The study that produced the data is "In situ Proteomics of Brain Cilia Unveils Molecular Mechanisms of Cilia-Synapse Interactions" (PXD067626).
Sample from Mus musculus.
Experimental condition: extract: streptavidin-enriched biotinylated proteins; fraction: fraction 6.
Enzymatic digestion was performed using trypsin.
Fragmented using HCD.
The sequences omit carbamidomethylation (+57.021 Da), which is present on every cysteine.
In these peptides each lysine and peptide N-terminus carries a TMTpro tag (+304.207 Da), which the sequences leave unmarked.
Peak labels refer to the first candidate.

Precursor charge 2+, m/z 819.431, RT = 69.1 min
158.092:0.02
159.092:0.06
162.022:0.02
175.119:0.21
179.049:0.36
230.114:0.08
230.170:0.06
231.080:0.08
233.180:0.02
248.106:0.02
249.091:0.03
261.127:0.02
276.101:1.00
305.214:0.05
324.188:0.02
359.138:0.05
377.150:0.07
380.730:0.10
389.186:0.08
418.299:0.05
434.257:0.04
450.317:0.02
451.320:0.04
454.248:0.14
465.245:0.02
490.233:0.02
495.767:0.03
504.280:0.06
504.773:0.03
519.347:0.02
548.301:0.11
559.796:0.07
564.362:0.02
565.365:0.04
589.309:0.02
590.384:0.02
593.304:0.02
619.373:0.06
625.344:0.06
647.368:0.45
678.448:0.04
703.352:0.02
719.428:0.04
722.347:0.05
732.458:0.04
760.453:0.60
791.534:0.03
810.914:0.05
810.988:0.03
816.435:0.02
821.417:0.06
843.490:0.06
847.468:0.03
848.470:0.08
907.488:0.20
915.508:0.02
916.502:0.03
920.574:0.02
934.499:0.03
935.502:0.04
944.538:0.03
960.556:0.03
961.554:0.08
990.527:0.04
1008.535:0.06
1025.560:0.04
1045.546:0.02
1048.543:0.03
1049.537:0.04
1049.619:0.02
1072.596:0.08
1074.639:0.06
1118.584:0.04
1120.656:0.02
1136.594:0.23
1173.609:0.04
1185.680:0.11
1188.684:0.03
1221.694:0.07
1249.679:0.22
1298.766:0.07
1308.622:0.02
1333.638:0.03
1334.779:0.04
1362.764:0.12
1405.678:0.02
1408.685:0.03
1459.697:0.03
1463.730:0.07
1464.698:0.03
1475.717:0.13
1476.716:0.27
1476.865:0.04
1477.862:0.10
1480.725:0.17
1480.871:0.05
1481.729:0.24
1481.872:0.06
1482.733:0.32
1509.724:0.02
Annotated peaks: 179.049 = y1 | 230.114 = int. TQ | 231.080 = int. M(ox)T-H2O | 249.091 = int. M(ox)T | 261.127 = int. IM(ox) | 276.101 = y2 | 305.214 = cleaved tag | 359.138 = int. M(ox)TQ-H2O | 377.150 = int. M(ox)TQ | 389.186 = y3 | 434.257 = b1 | 490.233 = int. IM(ox)TQ | 548.301 = b2 | 619.373 = a3 | 647.368 = b3 | 732.458 = a4 | 760.453 = b4 | 810.914 = precursor-NH3^2 | 843.490 = b5-CH4SO | 907.488 = b5 | 944.538 = b6-CH4SO | 990.527 = b6-H2O | 1008.535 = b6 | 1072.596 = b7-CH4SO | 1118.584 = b7-H2O | 1136.594 = b7 | 1185.680 = b8-CH4SO | 1249.679 = b8 | 1298.766 = b9-CH4SO | 1362.764 = b9
Candidate peptides:
1) ENVIM(ox)TQILPC | 99%
Chemical formula: C64[13C]7H121N15[15N]2O22S2 | Bond coverage: 10 of 10 | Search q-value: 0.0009 | Measured neutral mass: 1636.847 Da | Termini: one end was not made by the enzyme | Stretches of unproven order: none